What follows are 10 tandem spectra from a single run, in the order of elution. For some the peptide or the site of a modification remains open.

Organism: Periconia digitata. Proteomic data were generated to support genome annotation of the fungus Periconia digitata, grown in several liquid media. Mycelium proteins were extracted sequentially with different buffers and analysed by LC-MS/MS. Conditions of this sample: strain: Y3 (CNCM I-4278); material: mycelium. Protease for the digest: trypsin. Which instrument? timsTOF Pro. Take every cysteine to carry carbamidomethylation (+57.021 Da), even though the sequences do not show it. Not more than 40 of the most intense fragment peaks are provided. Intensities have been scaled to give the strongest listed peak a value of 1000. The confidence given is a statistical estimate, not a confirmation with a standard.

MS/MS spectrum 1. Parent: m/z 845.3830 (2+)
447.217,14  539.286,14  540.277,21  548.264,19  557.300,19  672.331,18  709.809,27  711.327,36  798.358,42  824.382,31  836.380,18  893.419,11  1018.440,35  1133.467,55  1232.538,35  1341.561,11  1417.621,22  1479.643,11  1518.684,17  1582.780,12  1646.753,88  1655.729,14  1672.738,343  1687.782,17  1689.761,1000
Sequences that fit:
1) (carb)-KTGQVDGYSYTDANK - probable, 90%
Chemical formula: C71H108N20O28; Calculated mass: 1688.7642 Da; Matched intensity: 70%; Source protein: Cytochrome c (PDIGIT_LOCUS12713, A0A9W4UR09)
Fragment matches:
m/z 447.22: y4
m/z 548.26: y5
m/z 711.33: y6
m/z 798.36: y7
m/z 1018.44: y9
m/z 1133.47: y10
m/z 1232.54: y11
m/z 1417.62: y13
m/z 557.30: b5
m/z 672.33: b6
m/z 539.29: b5-H2O
m/z 540.28: b5-NH3
m/z 1341.56: b12-NH3
m/z 836.38: p-H2O(2+)
m/z 1689.76: p

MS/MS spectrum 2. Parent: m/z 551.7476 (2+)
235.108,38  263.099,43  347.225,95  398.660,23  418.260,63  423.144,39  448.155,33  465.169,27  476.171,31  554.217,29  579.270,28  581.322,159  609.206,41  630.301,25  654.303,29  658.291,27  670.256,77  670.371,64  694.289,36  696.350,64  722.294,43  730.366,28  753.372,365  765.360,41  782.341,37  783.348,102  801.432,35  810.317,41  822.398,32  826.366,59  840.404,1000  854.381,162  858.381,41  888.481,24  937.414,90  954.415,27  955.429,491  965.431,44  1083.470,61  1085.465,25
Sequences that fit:
1) FDSGDYALSK - secure, 99%
Chemical formula: C49H71N11O18; Calculated mass: 1101.4979 Da; Matched intensity: 67%; Source protein: mRNA stability protein (PDIGIT_LOCUS11854, A0A9W4XS77)
Fragment matches:
m/z 347.23: y3
m/z 418.26: y4
m/z 581.32: y5
m/z 696.35: y6
m/z 753.37: y7
m/z 840.40: y8
m/z 955.43: y9
m/z 263.10: b2
m/z 822.40: y8-H2O
m/z 937.41: y9-H2O
m/z 235.11: a2
m/z 423.14: internal SGDY

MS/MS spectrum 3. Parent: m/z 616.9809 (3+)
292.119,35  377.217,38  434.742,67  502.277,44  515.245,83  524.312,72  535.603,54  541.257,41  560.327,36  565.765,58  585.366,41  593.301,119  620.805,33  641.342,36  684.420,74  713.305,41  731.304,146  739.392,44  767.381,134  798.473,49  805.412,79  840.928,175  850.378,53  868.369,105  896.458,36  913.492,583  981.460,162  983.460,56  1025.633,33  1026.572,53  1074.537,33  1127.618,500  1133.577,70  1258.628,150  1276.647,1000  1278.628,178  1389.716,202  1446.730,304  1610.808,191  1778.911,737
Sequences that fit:
1) APAYGIPVVLHTDHCAK - secure, 99%
Chemical formula: C83H129N23O23S; Calculated mass: 1847.9352 Da; Matched intensity: 44%; Source protein: Fructose-bisphosphate aldolase (PDIGIT_LOCUS13135, A0A9W4UQG6)
Fragment matches:
m/z 515.25: y4
m/z 731.30: y6
m/z 868.37: y7
m/z 981.46: y8
m/z 1276.65: y11
m/z 1389.72: y12
m/z 1446.73: y13
m/z 805.41: y14(2+)
m/z 840.93: y15(2+)
m/z 593.30: y16(3+)
m/z 713.31: y6-H2O
m/z 850.38: y7-H2O
m/z 1258.63: y11-H2O

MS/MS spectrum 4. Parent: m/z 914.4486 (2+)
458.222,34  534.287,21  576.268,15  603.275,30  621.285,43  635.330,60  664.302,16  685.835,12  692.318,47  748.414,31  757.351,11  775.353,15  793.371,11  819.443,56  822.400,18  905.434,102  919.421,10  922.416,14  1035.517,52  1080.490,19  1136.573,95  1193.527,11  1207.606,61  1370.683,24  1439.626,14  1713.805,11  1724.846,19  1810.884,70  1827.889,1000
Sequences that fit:
1) LADGTYATESALTSSAAAK - secure, 99%
Chemical formula: C77H126N20O31; Calculated mass: 1826.8898 Da; Matched intensity: 91%; Source protein: Coatomer subunit beta (PDIGIT_LOCUS931, A0A9W4U2C7)
Fragment matches:
m/z 534.29: y6
m/z 635.33: y7
m/z 748.41: y8
m/z 819.44: y9
m/z 1035.52: y11
m/z 1136.57: y12
m/z 1207.61: y13
m/z 1370.68: y14
m/z 685.84: y14(2+)
m/z 822.40: y17(2+)
m/z 458.22: b5
m/z 621.29: b6
m/z 692.32: b7
m/z 793.37: b8
m/z 922.42: b9
m/z 1080.49: b11
m/z 603.28: b6-H2O
m/z 775.35: b8-H2O
m/z 905.43: p-H2O(2+)
m/z 1827.89: p

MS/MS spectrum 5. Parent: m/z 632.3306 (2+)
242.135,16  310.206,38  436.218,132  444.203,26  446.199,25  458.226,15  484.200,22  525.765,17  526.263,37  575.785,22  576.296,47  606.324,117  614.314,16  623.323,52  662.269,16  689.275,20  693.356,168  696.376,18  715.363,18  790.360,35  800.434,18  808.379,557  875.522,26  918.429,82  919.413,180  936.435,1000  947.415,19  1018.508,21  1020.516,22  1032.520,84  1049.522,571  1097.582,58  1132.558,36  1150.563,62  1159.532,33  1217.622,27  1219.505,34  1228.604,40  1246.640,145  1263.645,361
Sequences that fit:
1) LTIQDSGIGMTK - secure, 99%
Chemical formula: C53H94N14O19S; Calculated mass: 1262.6540 Da; Matched intensity: 82%; Source protein: Histidine kinase/HSP90-like ATPase domain-containing protein (PDIGIT_LOCUS8746, A0A9W4XS87)
Fragment matches:
m/z 436.22: y4
m/z 606.32: y6
m/z 693.36: y7
m/z 808.38: y8
m/z 936.44: y9
m/z 1049.52: y10
m/z 1150.56: y11
m/z 575.79: y11(2+)
m/z 715.36: b7
m/z 790.36: y8-H2O
m/z 918.43: y9-H2O
m/z 919.41: y9-NH3
m/z 1132.56: y11-H2O
m/z 310.21: b3-H2O
m/z 623.32: p-H2O(2+)
m/z 1263.65: p
m/z 444.20: internal IQDS

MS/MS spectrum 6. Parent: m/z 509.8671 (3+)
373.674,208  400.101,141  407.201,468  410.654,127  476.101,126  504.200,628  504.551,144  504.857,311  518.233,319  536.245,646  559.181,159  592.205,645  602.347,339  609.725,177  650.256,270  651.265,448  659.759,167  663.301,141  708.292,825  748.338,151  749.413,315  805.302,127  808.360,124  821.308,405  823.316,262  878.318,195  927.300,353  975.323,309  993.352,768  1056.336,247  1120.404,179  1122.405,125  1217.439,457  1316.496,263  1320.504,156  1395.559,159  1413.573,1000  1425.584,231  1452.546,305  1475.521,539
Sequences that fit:
1) NPVVELDGDEMTR with an iron(III) ion in place of three protons (+52.911 Da) (unlocalised) - probable, 90%
Source protein: Isocitrate dehydrogenase [NADP] (PDIGIT_LOCUS15394, A0A9W4UUP3)
Fragment matches:
m/z 407.20: y3
m/z 536.25: y4
m/z 651.27: y5
m/z 708.29: y6
m/z 823.32: y7
m/z 1217.44: y10
m/z 1316.50: y11
m/z 1413.57: y12
m/z 592.21: b5
m/z 518.23: y4-H2O
m/z 805.30: y7-H2O
m/z 1395.56: y12-H2O
m/z 975.32: b9-NH3
m/z 504.20: p-NH3(3+)

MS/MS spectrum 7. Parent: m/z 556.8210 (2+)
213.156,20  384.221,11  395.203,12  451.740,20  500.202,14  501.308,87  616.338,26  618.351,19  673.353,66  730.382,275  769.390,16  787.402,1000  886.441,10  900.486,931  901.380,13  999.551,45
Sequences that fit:
1) LVIGGGDGGVLR - secure, 99%
Chemical formula: C48H85N15O15; Calculated mass: 1111.6350 Da; Matched intensity: 96%; Source protein: PABS domain-containing protein (PDIGIT_LOCUS5701, A0A9W4XIA6)
Fragment matches:
m/z 501.31: y5
m/z 616.34: y6
m/z 673.35: y7
m/z 730.38: y8
m/z 787.40: y9
m/z 900.49: y10
m/z 999.55: y11
m/z 213.16: b2
m/z 769.39: y9-H2O

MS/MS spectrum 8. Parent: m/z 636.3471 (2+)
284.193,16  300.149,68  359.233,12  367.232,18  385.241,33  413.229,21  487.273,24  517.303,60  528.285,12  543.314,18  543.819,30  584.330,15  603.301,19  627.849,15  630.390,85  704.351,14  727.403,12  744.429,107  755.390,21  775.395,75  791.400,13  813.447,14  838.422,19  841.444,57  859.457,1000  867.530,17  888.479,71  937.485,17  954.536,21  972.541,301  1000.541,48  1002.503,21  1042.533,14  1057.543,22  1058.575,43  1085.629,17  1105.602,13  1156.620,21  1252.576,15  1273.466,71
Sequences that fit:
1) ADLIN(deam)NLGTIAR - secure, 99%
Chemical formula: C54H94N16O19; Calculated mass: 1270.6881 Da; Matched intensity: 74%; Source protein: Histidine kinase/HSP90-like ATPase domain-containing protein (PDIGIT_LOCUS8746, A0A9W4XS87)
Fragment matches:
m/z 359.23: y3
m/z 517.30: y5
m/z 630.39: y6
m/z 744.43: y7
m/z 859.46: y8
m/z 972.54: y9
m/z 1085.63: y10
m/z 543.31: y10(2+)
m/z 300.15: b3
m/z 413.23: b4
m/z 755.39: b7
m/z 727.40: y7-NH3
m/z 841.44: y8-H2O
m/z 954.54: y9-H2O
m/z 385.24: a4

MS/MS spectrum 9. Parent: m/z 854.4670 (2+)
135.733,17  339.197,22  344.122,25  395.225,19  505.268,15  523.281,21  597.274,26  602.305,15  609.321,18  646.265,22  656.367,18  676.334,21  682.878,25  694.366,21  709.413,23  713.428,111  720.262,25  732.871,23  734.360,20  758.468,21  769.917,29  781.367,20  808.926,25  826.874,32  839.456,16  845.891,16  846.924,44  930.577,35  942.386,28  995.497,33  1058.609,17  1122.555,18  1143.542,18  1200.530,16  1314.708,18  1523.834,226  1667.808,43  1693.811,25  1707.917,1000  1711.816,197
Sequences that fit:
1) PSPIQEETIPVALTGR - favoured, 65%
Fragment matches:
m/z 713.43: y7
m/z 1523.83: y14
m/z 395.23: b4
m/z 523.28: b5
m/z 781.37: b7
m/z 995.50: b9
m/z 505.27: b5-H2O
m/z 1707.92: p

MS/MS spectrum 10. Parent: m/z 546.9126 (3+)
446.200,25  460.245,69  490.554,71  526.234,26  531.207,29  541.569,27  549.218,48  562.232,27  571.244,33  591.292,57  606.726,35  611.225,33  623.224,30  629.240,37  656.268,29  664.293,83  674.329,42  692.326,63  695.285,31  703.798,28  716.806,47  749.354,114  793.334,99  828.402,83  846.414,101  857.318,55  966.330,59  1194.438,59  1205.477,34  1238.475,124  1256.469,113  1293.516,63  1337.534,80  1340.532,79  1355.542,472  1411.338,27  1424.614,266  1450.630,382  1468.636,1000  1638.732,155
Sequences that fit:
1) AVLVDLEPGTMDAVR with an iron(III) ion in place of three protons (+52.911 Da) (unlocalised) - probable, 90%
Source protein: Tubulin beta chain (PDIGIT_LOCUS981, A0A9W4XDQ7)
Fragment matches:
m/z 460.25: y4
m/z 591.29: y5
m/z 692.33: y6
m/z 749.35: y7
m/z 846.41: y8
m/z 1256.47: y11
m/z 1355.54: y12
m/z 1468.64: y13
m/z 664.29: b6
m/z 793.33: b7
m/z 674.33: y6-H2O
m/z 828.40: y8-H2O
m/z 1238.48: y11-H2O
m/z 1337.53: y12-H2O
m/z 1450.63: y13-H2O
m/z 1638.73: p